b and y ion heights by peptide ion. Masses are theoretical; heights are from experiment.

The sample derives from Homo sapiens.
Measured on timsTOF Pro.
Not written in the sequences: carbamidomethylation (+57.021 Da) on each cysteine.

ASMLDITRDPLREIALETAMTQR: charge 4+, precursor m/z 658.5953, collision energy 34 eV
(518.228 869) "b5"
(535.266 447) "y4"
(606.303 528) "y5"
(707.350 512) "y6"
(814.943 690) "y14^2"
(836.393 812) "y7"
(841.948 999) "b15^2"
(963.012 292) "b17^2"

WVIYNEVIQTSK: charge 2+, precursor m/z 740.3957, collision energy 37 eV
(286.155 511) "b2"
(335.193 705) "y3"
(399.239 435) "b3"
(463.251 288) "y4"
(562.302 829) "b4"
(576.335 300) "y5"
(676.345 999) "b5"
(804.446 482) "y7"
(805.388 153) "b6"
(904.456 276) "b7"
(918.489 376) "y8"
(1081.552 311) "y9"
(1194.636 447) "y10"

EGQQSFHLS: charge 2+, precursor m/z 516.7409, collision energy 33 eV
(356.193 653) "y3"
(503.261 445) "y4"
(590.293 999) "y5"
(718.352 475) "y6"
(903.432 692) "y8"

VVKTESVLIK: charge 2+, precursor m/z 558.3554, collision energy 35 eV
(199.144 87) "b2"
(373.281 989) "y3"
(557.329 999) "b5"
(559.381 873) "y5"
(644.361 708) "b6"
(688.424 407) "y6"
(743.430 456) "b7"
(789.472 727) "y7"
(856.514 446) "b8"
(917.567 524) "y8"
(1016.635 475) "y9"